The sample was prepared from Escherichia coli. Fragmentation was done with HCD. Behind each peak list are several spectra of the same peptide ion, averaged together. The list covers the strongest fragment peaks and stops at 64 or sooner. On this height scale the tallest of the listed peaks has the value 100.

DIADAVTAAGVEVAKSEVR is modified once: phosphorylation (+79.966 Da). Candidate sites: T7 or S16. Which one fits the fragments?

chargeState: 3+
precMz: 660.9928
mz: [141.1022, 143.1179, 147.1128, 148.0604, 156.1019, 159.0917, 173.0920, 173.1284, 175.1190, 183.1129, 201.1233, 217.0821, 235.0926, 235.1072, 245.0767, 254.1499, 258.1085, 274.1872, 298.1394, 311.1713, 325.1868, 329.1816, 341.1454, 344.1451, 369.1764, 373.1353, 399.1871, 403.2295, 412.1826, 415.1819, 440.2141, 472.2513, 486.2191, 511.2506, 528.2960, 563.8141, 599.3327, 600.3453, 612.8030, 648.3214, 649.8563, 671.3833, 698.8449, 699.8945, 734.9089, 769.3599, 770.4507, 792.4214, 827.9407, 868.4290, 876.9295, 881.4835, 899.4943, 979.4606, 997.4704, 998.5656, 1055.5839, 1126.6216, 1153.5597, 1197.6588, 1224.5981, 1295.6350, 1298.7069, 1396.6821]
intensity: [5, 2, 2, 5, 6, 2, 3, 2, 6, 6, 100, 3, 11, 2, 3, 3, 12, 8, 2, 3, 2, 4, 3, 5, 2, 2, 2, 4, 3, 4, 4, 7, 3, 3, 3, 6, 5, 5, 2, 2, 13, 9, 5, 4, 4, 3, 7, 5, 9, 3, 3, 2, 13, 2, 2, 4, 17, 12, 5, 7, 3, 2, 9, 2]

Modification at S16 explains y6 at 769.3599, y10 at 1153.5597 and y11 at 1224.5981; modification at T7 does not. The modification lies on S16, hence DIADAVTAAGVEVAKS(ph)EVR.

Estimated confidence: very strong
Assigned peaks: [(173.0920, "int TA"), (175.1190, "y1"), (201.1233, "a2"), (258.1085, "int ADA"), (274.1872, "y2"), (403.2295, "y3"), (415.1819, "b4"), (472.2513, "y4-H3PO4"), (486.2191, "b5"), (528.2960, "y10-H3PO4²⁺"), (563.8141, "y11-H3PO4²⁺"), (599.3327, "y12-H3PO4²⁺"), (600.3453, "y5-H3PO4"), (612.8030, "y11²⁺"), (648.3214, "y12²⁺"), (649.8563, "y13-H3PO4²⁺"), (671.3833, "y6-H3PO4"), (698.8449, "y13²⁺"), (734.9089, "y15-H3PO4²⁺"), (769.3599, "y6"), (770.4507, "y7-H3PO4"), (792.4214, "y16-H3PO4²⁺"), (827.9407, "y17-H3PO4²⁺"), (868.4290, "y7"), (876.9295, "y17²⁺"), (899.4943, "y8-H3PO4"), (979.4606, "y8-H2O"), (997.4704, "y8"), (998.5656, "y9-H3PO4"), (1055.5839, "y10-H3PO4"), (1126.6216, "y11-H3PO4"), (1153.5597, "y10"), (1197.6588, "y12-H3PO4"), (1224.5981, "y11"), (1295.6350, "y12"), (1298.7069, "y13-H3PO4"), (1396.6821, "y13")]